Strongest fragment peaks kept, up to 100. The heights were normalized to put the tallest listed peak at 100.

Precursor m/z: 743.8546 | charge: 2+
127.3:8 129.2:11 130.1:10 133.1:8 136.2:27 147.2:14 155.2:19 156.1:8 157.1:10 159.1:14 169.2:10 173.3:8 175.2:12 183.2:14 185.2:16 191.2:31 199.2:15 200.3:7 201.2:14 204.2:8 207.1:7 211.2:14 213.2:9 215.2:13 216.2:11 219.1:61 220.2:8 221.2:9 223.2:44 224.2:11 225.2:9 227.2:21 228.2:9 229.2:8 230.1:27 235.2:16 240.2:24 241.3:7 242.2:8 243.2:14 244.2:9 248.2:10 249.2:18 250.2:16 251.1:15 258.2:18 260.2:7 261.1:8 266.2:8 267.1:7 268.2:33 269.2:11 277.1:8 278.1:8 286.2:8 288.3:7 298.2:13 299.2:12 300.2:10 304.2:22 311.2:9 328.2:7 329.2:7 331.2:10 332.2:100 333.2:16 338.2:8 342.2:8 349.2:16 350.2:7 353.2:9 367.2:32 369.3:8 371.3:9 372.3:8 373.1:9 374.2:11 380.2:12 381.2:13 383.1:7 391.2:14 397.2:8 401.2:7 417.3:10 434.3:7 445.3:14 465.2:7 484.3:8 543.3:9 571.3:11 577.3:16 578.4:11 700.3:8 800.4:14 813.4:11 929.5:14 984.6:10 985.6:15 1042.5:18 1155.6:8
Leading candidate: M(+15.99)ALLLESSMQHPN
Chance of being right: 0.99
PTMs: oxidation on M1
Precursor error: -0.6 ppm
Bond coverage: 8 of 12
From protein: Apolipophorins (LOC408961, A0A7M7SQ18)
Neutral mass: 1485.695 Da
Residues the ladder does not order: M1-A2, S7-Q10
Assignments:
* 133.1 = y1
* 191.2 = a2
* 201.2 = b2-H2O
* 219.1 = b2
* 230.1 = y2
* 304.2 = a3
* 332.2 = b3
* 349.2 = y3-H2O
* 367.2 = y3
* 417.3 = a4
* 445.3 = b4
* 465.2 = y8²⁺
* 800.4 = y7
* 929.5 = y8
* 1042.5 = y9
* 1155.6 = y10

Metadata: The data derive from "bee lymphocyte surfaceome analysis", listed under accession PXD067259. The biological source of the sample is Apis mellifera. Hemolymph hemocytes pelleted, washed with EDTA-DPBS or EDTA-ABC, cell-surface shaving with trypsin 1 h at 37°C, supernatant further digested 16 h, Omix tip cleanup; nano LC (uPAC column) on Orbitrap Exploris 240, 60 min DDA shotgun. Sample conditions: material: hemocytes; extract: cell-surface tryptic shaving peptides. The peptides result from digestion with trypsin. Instrument: Orbitrap Exploris 240, HCD. Low-resolution MS/MS; allow 0.5 m/z on fragment masses.